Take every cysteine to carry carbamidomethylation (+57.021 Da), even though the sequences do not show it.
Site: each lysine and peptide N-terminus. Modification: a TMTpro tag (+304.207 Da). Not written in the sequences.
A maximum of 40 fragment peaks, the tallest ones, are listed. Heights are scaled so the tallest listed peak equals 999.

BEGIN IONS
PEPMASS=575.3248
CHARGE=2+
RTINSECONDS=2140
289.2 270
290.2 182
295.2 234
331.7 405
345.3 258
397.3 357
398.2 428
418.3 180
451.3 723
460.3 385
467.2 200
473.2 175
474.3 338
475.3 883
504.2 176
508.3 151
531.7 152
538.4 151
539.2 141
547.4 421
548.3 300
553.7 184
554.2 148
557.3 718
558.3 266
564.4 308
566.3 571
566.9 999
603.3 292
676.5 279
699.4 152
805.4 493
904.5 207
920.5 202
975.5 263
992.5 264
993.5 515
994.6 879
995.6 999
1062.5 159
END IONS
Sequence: LEEEVAR
Assignment confidence: 0.99
Elemental formula: C43[13C]7H85N11[15N]2O17 | Monoisotopic mass: 1148.6362 Da | Precursor mass error: -1.0 ppm | Bonds covered: 6 of 6 | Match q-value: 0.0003 | Protein's organism: Homo sapiens
Assigned peaks:
345.3: y3+
418.3: b1+
474.3: y4+
547.4: b2+
566.3: prec-H2O++
603.3: y5+
676.5: b3+
805.4: b4+
904.5: b5+
975.5: b6+

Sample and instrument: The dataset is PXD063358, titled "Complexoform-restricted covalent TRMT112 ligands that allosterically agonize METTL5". The sample was taken from Homo sapiens. Experimental condition: strain: Ramos; material: cells; extract: streptavidin enrichment of probe-labelled proteins (protein-directed ABPP); method: TMT multiplex, MS3, Orbitrap; multiplexed conditions: DMSO or competitors FWG-1A, FWG-1B, FWG-2A, FWG-2B (50 µM, 3 h) followed by alkyne probes FWG-3A, FWG-3B, FWG-4A, FWG-4B (10 µM, 1 h); fraction: 03. The protease here was trypsin. Fragmentation was done with CID. Fragments were measured at unit resolution, so match them within 0.5 m/z.